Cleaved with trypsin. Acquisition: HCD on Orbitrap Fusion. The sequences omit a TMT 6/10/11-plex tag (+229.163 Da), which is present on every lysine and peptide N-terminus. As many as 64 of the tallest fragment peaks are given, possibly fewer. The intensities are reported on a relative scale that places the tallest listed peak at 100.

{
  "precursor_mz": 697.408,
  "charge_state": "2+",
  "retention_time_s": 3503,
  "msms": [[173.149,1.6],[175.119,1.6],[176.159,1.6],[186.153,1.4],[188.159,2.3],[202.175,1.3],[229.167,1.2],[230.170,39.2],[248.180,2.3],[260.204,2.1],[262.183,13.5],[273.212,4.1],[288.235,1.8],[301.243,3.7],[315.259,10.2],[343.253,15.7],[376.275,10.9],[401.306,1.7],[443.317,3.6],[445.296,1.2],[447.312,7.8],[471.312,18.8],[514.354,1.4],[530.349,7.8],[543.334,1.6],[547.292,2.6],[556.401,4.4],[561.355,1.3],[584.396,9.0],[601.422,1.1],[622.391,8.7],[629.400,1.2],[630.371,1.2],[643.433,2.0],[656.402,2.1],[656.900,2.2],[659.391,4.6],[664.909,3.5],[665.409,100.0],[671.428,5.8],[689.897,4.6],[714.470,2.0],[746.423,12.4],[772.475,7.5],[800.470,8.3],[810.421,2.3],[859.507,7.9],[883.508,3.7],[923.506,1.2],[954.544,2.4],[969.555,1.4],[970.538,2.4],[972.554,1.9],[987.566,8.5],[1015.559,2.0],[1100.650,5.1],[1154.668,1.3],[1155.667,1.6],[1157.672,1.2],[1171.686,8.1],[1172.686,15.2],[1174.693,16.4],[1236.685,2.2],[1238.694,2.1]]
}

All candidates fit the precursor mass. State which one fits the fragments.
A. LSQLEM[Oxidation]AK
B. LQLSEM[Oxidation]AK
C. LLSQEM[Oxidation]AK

It is B, LQLSEM[Oxidation]AK.

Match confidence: 99%
Matched peaks: 665.409 -> parent-64^2, 230.170 -> tag ion, 471.312 -> b2, 343.253 -> b1, 746.423 -> y5-64, 376.275 -> y1, 315.259 -> a1, 584.396 -> b3, 987.566 -> y7-64, 800.470 -> b5, 859.507 -> y6-64, 530.349 -> y3-64, 447.312 -> y2, 772.475 -> a5, 671.428 -> b4, 659.391 -> y4-64, 556.401 -> a3, 883.508 -> b6-64, 443.317 -> a2, 954.544 -> b7-64, 810.421 -> y5, 643.433 -> a4, 923.506 -> y6